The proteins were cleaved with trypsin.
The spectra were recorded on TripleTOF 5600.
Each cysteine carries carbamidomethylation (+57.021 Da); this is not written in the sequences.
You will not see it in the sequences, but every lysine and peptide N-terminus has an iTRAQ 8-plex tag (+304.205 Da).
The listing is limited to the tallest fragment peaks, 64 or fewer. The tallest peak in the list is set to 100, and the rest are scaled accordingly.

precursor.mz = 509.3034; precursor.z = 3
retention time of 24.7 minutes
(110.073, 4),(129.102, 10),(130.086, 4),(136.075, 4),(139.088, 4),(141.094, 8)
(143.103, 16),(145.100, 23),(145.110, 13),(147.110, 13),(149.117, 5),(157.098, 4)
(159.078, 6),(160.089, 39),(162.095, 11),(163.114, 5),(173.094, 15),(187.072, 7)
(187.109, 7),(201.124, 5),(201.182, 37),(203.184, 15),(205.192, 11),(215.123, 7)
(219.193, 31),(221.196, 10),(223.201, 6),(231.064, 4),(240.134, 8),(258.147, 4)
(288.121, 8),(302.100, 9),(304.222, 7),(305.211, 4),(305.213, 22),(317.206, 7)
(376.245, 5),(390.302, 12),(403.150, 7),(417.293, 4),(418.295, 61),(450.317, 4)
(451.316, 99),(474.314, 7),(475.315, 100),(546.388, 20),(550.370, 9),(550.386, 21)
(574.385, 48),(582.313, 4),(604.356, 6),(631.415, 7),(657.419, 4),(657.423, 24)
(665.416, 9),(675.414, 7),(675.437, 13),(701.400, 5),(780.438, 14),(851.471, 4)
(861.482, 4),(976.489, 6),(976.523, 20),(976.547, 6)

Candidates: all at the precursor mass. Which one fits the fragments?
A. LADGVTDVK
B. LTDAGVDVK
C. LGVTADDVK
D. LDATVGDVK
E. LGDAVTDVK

Candidate C: LGVTADDVK. b and y ion matches: 7 for A, 6 for B, 11 for C, 7 for D and 7 for E.

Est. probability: 99%
Fragment matches: 129.102 GV-CO internal, 157.098 GV internal, 187.072 AD internal, 201.124 VT internal, 305.211 cleaved tag, 390.302 a1, 418.295 b1, 451.316 y1, 475.315 b2, 546.388 a3, 550.386 y2, 574.385 b3, 657.423 b4-H2O, 665.416 y3, 675.437 b4, 780.438 y4, 851.471 y5, 861.482 b6, 976.523 b7